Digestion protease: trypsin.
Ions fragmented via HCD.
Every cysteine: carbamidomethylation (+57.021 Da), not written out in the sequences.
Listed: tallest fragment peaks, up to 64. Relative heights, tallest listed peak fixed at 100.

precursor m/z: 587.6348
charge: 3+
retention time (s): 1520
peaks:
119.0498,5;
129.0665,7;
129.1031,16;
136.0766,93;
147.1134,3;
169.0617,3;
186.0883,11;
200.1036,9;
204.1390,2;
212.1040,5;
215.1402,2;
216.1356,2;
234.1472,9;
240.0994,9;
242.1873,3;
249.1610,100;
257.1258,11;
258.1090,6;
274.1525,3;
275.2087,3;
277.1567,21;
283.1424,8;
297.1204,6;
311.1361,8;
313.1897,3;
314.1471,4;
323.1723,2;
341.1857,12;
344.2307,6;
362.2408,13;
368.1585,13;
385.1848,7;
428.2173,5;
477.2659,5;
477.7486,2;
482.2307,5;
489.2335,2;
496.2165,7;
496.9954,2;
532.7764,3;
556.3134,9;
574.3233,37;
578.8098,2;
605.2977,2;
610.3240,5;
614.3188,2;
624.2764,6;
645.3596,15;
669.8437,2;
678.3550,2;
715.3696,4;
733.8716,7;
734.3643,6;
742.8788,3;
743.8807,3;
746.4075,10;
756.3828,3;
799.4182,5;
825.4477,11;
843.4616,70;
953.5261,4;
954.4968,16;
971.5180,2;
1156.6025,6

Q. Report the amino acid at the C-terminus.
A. The residue is lysine (K).

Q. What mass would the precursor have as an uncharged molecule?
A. Take the m/z, subtract 1.00728, multiply what remains by 3, and you get 1759.883 Da.

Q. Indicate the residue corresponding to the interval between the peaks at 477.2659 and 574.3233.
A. Gap 97.0574: proline (P), residue mass 97.0528.

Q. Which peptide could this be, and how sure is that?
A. YLEGAAGQQPTAPDKSK
Assignment confidence: high, 99%
Other candidates: nothing close

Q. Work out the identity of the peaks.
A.
249.1610	a2+
136.0766	Y immonium
843.4616	y8+
574.3233	y5+
277.1567	b2+
129.1031	y1-H2O+
954.4968	y9-NH3+
645.3596	y6+
362.2408	y3+
341.1857	int. PDK
186.0883	int. GQ
257.1258	int. QQ
825.4477	y8-H2O+
746.4075	y7+
234.1472	y2+
556.3134	y5-H2O+
240.0994	int. EGA-H2O
200.1036	int. GAA
385.1848	int. AGQQ
129.0665	int. GA
733.8716	y15-H2O++
1156.6025	y11+
258.1090	int. EGA
344.2307	y3-H2O+
734.3643	y15-NH3++
477.2659	y4+
482.2307	int. PTAPD
428.2173	int. PDKS
610.3240	int. PTAPDK
799.4182	y16++
314.1471	int. GQQ
742.8788	y15++
147.1134	y1+
678.3550	y14++
614.3188	y12++
578.8098	y11++
605.2977	b6+
216.1356	y2-H2O+
669.8437	y14-NH3++
971.5180	y9+
477.7486	y9-NH3++